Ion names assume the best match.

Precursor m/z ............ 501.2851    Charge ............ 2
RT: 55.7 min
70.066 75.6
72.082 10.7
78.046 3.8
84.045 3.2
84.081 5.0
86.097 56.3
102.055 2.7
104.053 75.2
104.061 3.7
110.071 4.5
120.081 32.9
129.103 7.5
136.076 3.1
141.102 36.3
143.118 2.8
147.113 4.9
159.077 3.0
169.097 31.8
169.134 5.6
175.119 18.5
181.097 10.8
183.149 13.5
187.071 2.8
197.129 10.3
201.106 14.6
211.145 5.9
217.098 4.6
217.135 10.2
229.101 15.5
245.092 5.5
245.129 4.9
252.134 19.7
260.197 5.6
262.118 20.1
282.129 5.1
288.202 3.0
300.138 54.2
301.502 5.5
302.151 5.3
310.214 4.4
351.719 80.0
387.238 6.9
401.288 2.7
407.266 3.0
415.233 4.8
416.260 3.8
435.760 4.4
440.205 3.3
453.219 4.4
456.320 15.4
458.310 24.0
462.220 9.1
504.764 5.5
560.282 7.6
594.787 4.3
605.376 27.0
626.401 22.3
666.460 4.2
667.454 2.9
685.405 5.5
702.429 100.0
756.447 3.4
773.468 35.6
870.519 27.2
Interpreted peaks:
imm(P) 70.066
imm(L/I) 86.097
imm(M) 104.053
imm(F) 120.081
internal PA-CO 141.102
internal PA 169.097
y1 175.119
a2 201.106
internal PF-CO 217.135
b2 229.101
internal PF 245.129
b3-H2O 282.129
y2 288.202
b3 300.138
internal PFG 302.151
y6^2+ 351.719
y7^2+ 387.238
y3 401.288
internal PFGL 415.233
y8^2+ 435.760
y4 458.310
y5 605.376
y6-NH3 685.405
y6 702.429
y7-NH3 756.447
y7 773.468
y8 870.519
Peptide: MPAPFGLIR
How sure: almost certain
Elemental formula: C47H76N12O10S
Matched intensity: 75%
Bonds covered: 8 of 8
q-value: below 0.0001
From protein: ferredoxin--NADP(+) reductase (OGH68_11430, A0ABY6I740)
Residues: 43-51
Measured neutral mass: 1000.556 Da

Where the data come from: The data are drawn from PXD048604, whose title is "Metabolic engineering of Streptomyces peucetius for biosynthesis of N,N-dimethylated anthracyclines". The material is from Streptomyces peucetius subsp. caesius. Proteolysis: trypsin. Run on Q Exactive HF, fragmented with HCD.